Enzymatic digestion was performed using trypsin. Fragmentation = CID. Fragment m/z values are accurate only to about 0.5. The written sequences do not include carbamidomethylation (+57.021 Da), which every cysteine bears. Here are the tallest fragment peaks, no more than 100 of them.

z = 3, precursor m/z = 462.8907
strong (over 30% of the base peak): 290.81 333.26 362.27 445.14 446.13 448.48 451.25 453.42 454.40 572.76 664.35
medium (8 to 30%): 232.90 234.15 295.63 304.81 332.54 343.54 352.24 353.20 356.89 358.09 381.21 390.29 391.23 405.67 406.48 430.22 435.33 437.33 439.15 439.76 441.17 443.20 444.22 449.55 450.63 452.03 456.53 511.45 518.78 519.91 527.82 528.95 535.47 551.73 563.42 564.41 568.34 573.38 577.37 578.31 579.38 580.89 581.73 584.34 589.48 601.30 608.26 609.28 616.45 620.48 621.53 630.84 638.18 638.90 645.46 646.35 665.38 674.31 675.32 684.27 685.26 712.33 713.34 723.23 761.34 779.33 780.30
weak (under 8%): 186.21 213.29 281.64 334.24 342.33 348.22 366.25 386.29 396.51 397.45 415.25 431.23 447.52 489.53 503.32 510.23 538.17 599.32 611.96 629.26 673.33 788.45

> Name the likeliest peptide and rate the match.
GKGDSYDSLMVSK
Posterior probability: 99%

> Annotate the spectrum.
m/z 234.15: y2
m/z 333.26: y3
m/z 577.37: y5
m/z 664.35: y6
m/z 779.33: y7
m/z 390.29: y7^2
m/z 572.76: y10^2
m/z 601.30: y11^2
m/z 186.21: b2
m/z 445.14: b5
m/z 608.26: b6
m/z 304.81: b6^2
m/z 723.23: b7
m/z 362.27: b7^2
m/z 405.67: b8^2
m/z 527.82: b10^2
m/z 453.42: b9-18^2
m/z 578.31: y5+i
m/z 609.28: b6+i
m/z 780.30: y7+i

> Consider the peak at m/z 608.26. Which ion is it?
Identity of m/z 608.26: b6 - the first 6 residues (GKGDSY), charge 1+.